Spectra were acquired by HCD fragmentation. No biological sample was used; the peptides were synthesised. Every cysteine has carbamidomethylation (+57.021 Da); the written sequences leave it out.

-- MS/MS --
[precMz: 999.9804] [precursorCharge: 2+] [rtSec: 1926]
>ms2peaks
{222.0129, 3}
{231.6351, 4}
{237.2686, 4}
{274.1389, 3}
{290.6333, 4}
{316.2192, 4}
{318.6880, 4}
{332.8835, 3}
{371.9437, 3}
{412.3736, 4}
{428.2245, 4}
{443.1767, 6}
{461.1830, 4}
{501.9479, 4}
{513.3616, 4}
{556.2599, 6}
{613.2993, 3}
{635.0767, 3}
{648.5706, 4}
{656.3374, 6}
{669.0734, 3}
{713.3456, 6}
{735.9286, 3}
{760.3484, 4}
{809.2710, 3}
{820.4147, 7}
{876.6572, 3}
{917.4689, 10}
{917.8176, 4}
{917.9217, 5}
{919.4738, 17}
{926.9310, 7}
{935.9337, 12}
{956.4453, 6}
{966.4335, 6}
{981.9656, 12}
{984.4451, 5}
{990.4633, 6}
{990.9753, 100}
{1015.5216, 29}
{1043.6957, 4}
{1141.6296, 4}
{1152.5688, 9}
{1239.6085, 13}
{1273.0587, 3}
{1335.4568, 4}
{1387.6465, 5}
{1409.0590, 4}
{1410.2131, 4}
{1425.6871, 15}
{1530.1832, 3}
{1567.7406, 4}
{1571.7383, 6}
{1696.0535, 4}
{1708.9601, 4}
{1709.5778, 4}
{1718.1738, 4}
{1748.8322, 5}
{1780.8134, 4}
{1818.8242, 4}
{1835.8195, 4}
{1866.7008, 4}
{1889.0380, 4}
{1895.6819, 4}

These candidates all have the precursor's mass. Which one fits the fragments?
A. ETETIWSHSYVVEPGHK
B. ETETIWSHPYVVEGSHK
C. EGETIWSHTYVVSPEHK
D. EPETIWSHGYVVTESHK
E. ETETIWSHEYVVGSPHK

B
In terms of matched b and y ions, the counts are 10 for A, 13 for B, 1 for C, 1 for D and 10 for E.

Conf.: high
Annotation: {"y4": 428.2245, "y6": 656.3374, "y9": 1015.5216, "y10": 1152.5688, "y11": 1239.6085, "y12": 1425.6871, "y12++": 713.3456, "y14++": 820.4147, "b4": 461.1830, "b6": 760.3484, "b8": 984.4451, "b13": 1571.7383, "b16++": 926.9310, "b4-H2O": 443.1767, "b5-H2O": 556.2599, "b8-H2O": 966.4335, "b16-H2O++": 917.9217, "a8": 956.4453, "parent-H2O++": 990.9753}